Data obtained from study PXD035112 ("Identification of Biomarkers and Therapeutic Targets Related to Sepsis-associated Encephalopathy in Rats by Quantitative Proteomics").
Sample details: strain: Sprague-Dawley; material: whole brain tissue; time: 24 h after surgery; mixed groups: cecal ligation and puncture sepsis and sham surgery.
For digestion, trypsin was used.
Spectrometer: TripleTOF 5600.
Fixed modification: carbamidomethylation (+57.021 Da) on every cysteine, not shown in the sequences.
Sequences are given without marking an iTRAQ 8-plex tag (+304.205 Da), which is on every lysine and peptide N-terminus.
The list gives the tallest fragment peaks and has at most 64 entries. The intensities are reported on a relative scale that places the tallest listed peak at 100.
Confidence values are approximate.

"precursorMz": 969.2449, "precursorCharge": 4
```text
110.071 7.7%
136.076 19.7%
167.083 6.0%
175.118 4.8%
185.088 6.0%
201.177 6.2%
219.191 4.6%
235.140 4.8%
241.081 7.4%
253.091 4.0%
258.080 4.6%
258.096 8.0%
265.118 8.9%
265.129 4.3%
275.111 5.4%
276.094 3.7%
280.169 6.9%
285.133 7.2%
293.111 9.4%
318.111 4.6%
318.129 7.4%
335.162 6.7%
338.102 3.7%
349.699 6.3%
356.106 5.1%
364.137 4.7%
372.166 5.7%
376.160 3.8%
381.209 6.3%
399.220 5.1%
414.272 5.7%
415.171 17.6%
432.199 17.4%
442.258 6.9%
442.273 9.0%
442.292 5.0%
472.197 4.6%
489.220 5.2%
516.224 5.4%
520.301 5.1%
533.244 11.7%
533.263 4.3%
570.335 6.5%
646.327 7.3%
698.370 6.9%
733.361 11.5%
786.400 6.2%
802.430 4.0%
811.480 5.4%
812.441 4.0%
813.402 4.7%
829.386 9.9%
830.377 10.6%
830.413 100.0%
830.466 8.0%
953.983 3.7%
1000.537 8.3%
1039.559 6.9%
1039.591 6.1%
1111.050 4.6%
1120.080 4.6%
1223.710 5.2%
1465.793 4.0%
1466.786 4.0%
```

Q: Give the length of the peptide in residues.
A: Peptide length = 31 residues.

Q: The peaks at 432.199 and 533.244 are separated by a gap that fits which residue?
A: The interval measures 101.045 and matches threonine (T), residue mass 101.048.

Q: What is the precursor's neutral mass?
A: 3872.950 Da, found by subtracting 1.00728 from the m/z and multiplying the difference by 4.

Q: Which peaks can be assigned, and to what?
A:
175.12 → y1 +R
432.20 → y3 +PC
533.24 → y4 +T
646.33 → y5 +I
733.36 → y6 +S
830.41 → y7 +P
1000.54 → y9 +AV
442.27 → b1 +H
570.34 → b2 +Q
349.70 → b3^2+ +Q
811.48 → b4 +L
1039.59 → b6 +LD
520.30 → b6^2+
1223.71 → b8 +LA
1466.79 → b10 +QD
802.43 → b11^2+ +H
1120.08 → b17^2+
318.13 → y2-17
415.17 → y3-17
516.22 → y4-17
813.40 → y7-17
953.98 → b14-18^2+
1111.05 → b17-18^2+
414.27 → a1
265.12 → internal-YE-28
285.13 → internal-HF
293.11 → internal-YE
372.17 → internal-HFS
110.07 → immonium H
136.08 → immonium Y

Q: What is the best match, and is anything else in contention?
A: HQQLLDLAQDHFSSVSQVYEEDAVPSITPCR
Assignment confidence: 0.99

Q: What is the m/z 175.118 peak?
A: The peak at m/z 175.118 belongs to y1, i.e. the last residue (R), charge 1+.

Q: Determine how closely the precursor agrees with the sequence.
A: Error in ppm: +14.4 (calculated m/z 969.2309).

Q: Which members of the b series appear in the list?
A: b1, b2, b3, b4, b6, b8, b10, b11 and b17.

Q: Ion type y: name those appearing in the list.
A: y1, y3, y4, y5, y6, y7 and y9.